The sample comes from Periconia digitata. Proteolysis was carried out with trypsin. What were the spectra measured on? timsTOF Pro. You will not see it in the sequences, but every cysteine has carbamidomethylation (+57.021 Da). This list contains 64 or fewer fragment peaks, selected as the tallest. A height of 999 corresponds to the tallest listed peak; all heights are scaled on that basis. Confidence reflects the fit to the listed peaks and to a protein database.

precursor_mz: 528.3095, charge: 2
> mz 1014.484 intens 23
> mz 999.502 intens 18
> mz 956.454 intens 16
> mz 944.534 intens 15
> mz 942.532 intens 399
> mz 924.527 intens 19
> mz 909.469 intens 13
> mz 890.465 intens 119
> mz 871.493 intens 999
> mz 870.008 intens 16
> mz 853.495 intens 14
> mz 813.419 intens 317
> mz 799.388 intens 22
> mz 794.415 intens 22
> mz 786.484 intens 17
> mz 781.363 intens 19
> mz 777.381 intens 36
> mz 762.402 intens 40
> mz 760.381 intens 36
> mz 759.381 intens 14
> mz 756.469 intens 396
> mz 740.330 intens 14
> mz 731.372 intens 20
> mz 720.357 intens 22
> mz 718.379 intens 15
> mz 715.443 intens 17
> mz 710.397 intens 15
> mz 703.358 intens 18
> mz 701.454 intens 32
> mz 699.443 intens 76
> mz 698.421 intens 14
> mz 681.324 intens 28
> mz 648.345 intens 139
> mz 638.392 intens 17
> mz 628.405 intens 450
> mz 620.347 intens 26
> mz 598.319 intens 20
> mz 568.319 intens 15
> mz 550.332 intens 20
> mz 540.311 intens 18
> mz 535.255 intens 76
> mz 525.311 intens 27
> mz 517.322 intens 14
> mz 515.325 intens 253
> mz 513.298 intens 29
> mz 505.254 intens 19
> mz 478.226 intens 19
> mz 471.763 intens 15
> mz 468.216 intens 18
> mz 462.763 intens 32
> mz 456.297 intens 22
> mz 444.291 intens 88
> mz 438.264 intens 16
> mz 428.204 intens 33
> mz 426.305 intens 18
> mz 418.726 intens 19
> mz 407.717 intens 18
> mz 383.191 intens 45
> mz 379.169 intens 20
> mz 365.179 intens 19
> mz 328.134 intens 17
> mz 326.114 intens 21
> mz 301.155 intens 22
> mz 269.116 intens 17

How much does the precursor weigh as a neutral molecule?
The m/z less the proton mass (1.00728), all multiplied by 2, is 1054.604 Da.

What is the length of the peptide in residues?
A total of 11 residues.

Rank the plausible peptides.
LADGALAGLVR, probability 0.99

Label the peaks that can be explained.
428.204 is b5 | 444.291 is y4 | 462.763 is y10-H2O++ | 471.763 is y10++ | 515.325 is y5 | 628.405 is y6 | 699.443 is y7 | 756.469 is y8 | 853.495 is y9-H2O | 871.493 is y9 | 924.527 is y10-H2O | 942.532 is y10

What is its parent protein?
2-dehydropantoate 2-reductase (PDIGIT_LOCUS8525, A0A9W4UJK6), residues 234 to 244.

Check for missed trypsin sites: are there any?
It has none.